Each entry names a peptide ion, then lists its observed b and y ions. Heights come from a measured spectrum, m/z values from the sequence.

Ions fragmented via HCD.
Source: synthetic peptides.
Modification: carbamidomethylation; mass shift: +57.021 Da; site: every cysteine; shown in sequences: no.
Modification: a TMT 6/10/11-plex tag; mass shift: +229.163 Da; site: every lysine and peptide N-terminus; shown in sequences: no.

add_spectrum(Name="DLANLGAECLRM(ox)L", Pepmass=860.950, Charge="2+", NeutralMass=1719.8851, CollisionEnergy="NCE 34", mz_array=[1286.661, 1263.618, 1192.581, 1173.577, 1078.538, 1013.547, 965.454, 884.504, 813.467, 756.445, 721.885, 643.361, 529.318, 458.281, 345.197, 279.137], intensity_array=[13, 10, 9, 16, 6, 36, 12, 27, 32, 44, 64, 75, 46, 58, 100, 10], assignment=["b10", "y11", "y10", "b9", "y9", "b8", "y8", "b7", "b6", "b5", "b11(2+)", "b4", "b3", "b2", "b1", "y2"])

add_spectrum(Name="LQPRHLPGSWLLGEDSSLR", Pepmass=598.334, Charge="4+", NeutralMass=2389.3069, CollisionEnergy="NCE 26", mz_array=[989.526, 876.442, 842.996, 814.485, 763.358, 757.943, 706.337, 701.401, 643.690, 608.362, 605.347, 577.294, 564.846, 562.333, 543.326, 505.631, 495.267, 487.809, 467.937, 462.267, 438.725, 405.910, 382.183, 375.235, 175.119], intensity_array=[2, 36, 5, 9, 97, 100, 16, 100, 2, 25, 3, 21, 3, 5, 4, 23, 3, 7, 29, 21, 14, 2, 2, 2, 3], assignment=["y9", "y8", "b13(2+)", "b12(2+)", "y7", "b11(2+)", "y6", "b10(2+)", "b15(3+)", "b9(2+)", "b14(3+)", "y5", "b8(2+)", "b13(3+)", "b12(3+)", "b11(3+)", "y9(2+)", "b6(2+)", "b10(3+)", "y4", "y8(2+)", "b9(3+)", "y7(2+)", "y3", "y1"])

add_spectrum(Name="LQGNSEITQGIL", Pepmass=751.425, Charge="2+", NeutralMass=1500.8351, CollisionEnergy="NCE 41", mz_array=[1257.664, 1200.642, 1072.584, 971.536, 858.452, 729.409, 642.377, 528.334, 471.313, 343.254, 245.186, 132.102], intensity_array=[3, 2, 5, 18, 100, 25, 30, 9, 21, 20, 2, 4], assignment=["b10", "b9", "b8", "b7", "b6", "b5", "b4", "b3", "b2", "b1", "y2", "y1"])

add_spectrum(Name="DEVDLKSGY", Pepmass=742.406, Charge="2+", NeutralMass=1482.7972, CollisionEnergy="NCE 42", mz_array=[1139.615, 1010.572, 911.504, 801.419, 796.477, 688.335, 683.393, 651.869, 623.358, 579.842, 573.308, 474.240, 345.197, 326.135, 182.081], intensity_array=[4, 3, 7, 16, 19, 100, 13, 1, 2, 6, 19, 59, 58, 3, 2], assignment=["y8", "y7", "y6", "b5", "y5", "b4", "y4", "b8(2+)", "b7(2+)", "b6(2+)", "b3", "b2", "b1", "y3", "y1"])

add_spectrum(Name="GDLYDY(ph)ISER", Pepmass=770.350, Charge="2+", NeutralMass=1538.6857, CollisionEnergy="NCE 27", mz_array=[1365.581, 1253.509, 1236.539, 1149.507, 1138.482, 1036.423, 1025.398, 862.334, 793.393, 747.307, 678.366, 515.303, 504.278, 402.219, 391.194, 304.162, 287.192, 175.119], intensity_array=[17, 4, 8, 17, 36, 15, 13, 9, 100, 98, 16, 26, 5, 95, 17, 15, 10, 72], assignment=["b9", "y9", "b8", "b7", "y8", "b6", "y7", "y6", "b5", "y5", "b4", "b3", "y4", "b2", "y3", "y2", "b1", "y1"])

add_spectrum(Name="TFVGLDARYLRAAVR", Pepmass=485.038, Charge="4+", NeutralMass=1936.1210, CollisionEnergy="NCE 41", mz_array=[862.487, 832.478, 803.962, 747.460, 730.428, 680.894, 652.383, 634.376, 595.841, 588.344, 577.355, 555.321, 545.316, 538.328, 536.311, 507.963, 487.288, 478.286, 454.265, 424.759, 416.262, 397.563, 359.221, 345.224, 343.227, 331.218, 274.187, 175.119], intensity_array=[15, 1, 2, 2, 2, 3, 2, 15, 1, 3, 8, 4, 1, 5, 4, 1, 2, 30, 2, 11, 11, 2, 100, 5, 2, 15, 2, 13], assignment=["b6", "b13(2+)", "y14(2+)", "b5", "y13(2+)", "y12(2+)", "y11(2+)", "b4", "y10(2+)", "b14(3+)", "b3", "b13(3+)", "b8(2+)", "y9(2+)", "y14(3+)", "b11(3+)", "y13(3+)", "b2", "y12(3+)", "y7(2+)", "y4", "y10(3+)", "y9(3+)", "y3", "y6(2+)", "b1", "y2", "y1"])

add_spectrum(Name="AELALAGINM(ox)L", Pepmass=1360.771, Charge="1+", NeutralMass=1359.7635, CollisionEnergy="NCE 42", mz_array=[855.514, 798.492, 727.455, 614.371, 543.334, 430.250, 301.207], intensity_array=[10, 13, 26, 83, 73, 100, 28], assignment=["b7", "b6", "b5", "b4", "b3", "b2", "b1"])

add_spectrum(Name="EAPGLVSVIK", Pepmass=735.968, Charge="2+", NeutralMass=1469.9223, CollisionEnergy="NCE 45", mz_array=[1095.661, 1041.687, 982.577, 944.634, 883.509, 796.477, 774.529, 697.408, 675.460, 588.428, 584.324, 527.303, 489.360, 430.250, 376.276, 359.213], intensity_array=[3, 8, 4, 3, 10, 9, 7, 22, 16, 9, 18, 5, 28, 49, 46, 100], assignment=["b9", "y8", "b8", "y7", "b7", "b6", "y5", "b5", "y4", "y3", "b4", "b3", "y2", "b2", "y1", "b1"])

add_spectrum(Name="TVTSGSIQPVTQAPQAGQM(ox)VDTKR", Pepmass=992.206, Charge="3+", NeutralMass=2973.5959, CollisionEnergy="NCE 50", mz_array=[1003.562, 875.504, 847.520, 762.419, 675.387, 633.424, 618.366, 532.377, 531.334, 430.286, 331.218, 317.216, 266.692, 175.119], intensity_array=[17, 15, 18, 100, 54, 31, 25, 11, 40, 44, 67, 5, 7, 26], assignment=["b8", "b7", "y5", "b6", "b5", "y3", "b4", "y2", "b3", "b2", "b1", "y3(2+)", "y2(2+)", "y1"])

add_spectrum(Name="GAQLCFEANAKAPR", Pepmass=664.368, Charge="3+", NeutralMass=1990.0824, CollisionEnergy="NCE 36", mz_array=[1505.810, 1392.726, 1291.630, 1232.695, 1220.593, 1106.550, 1085.626, 1035.513, 956.584, 908.993, 906.471, 885.547, 860.466, 852.956, 824.948, 817.438, 771.504, 759.402, 753.408, 700.467, 696.866, 616.851, 599.371, 486.287, 478.796, 443.277, 386.256, 358.229, 350.737, 343.209, 287.192, 272.172, 175.119, 120.081], intensity_array=[12, 32, 8, 29, 10, 11, 26, 45, 35, 41, 30, 29, 23, 17, 36, 14, 15, 76, 19, 12, 21, 12, 87, 100, 81, 13, 13, 30, 6, 24, 20, 37, 25, 49], assignment=["y11", "y10", "b10", "y9", "b9", "b8", "y8", "b7", "y7", "b13(2+)", "b6", "y6", "b12(2+)", "y13(2+)", "b11(2+)", "y12(2+)", "y5", "b5", "y11(2+)", "y4", "y10(2+)", "y9(2+)", "b4", "b3", "y7(2+)", "y6(2+)", "y5(2+)", "b2", "y4(2+)", "y3", "b1", "y2", "y1", "Imm-F"])

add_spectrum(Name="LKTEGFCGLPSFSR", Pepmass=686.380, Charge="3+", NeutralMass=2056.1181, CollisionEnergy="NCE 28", mz_array=[1127.530, 942.010, 898.495, 857.943, 824.960, 763.410, 732.918, 706.388, 676.376, 647.865, 593.304, 567.850, 535.758, 496.251, 494.316, 465.805, 462.224, 409.219, 401.284, 353.698, 350.760, 343.254, 297.156, 262.151, 175.119], intensity_array=[8, 10, 2, 8, 9, 13, 84, 3, 42, 32, 53, 39, 1, 2, 13, 100, 3, 2, 15, 1, 23, 12, 11, 4, 25], assignment=["y10", "b13(2+)", "b12(2+)", "y13(2+)", "b11(2+)", "y7", "b9(2+)", "y6", "b8(2+)", "b7(2+)", "y5", "b6(2+)", "y9(2+)", "y4", "b5(2+)", "b4(2+)", "y8(2+)", "y3", "b3(2+)", "y6(2+)", "b2(2+)", "b1", "y5(2+)", "y2", "y1"])